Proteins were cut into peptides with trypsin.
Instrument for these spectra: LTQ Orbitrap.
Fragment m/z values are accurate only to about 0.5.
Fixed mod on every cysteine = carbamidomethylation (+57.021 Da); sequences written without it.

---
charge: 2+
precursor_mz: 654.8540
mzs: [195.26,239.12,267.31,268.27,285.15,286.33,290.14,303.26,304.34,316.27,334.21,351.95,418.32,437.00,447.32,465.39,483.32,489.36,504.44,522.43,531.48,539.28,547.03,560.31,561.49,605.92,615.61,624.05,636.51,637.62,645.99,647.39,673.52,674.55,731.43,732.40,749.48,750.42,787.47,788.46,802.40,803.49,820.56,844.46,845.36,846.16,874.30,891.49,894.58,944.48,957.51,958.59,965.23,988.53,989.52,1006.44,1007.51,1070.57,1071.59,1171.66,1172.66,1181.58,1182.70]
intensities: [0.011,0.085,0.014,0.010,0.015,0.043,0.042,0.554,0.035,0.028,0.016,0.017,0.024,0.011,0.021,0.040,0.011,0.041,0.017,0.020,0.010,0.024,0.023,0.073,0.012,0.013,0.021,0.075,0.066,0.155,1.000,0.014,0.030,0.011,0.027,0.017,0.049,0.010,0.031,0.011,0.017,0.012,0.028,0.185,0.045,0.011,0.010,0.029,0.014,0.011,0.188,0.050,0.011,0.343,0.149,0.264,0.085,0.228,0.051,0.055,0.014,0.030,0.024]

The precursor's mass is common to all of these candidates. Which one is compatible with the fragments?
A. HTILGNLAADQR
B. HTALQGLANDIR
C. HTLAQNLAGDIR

(A)

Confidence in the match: very high
Fragment assignments:
- b2, 239.12
- y2-NH3, 286.33
- y2, 303.26
- y3, 418.32
- b4-H2O, 447.32
- b4, 465.39
- y4, 489.36
- y5, 560.31
- y5 isotope, 561.49
- b6, 636.51
- precursor-H2O++, 645.99
- y6, 673.52
- y6 isotope, 674.55
- b7-H2O, 731.43
- b7, 749.48
- b7 isotope, 750.42
- y7, 787.47
- y7 isotope, 788.46
- b8, 820.56
- y8, 844.46
- y8 isotope, 845.36
- b9, 891.49
- y9, 957.51
- y9 isotope, 958.59
- b10-H2O, 988.53
- b10, 1006.44
- b10 isotope, 1007.51
- y10, 1070.57
- y10 isotope, 1071.59
- y11, 1171.66
- y11 isotope, 1172.66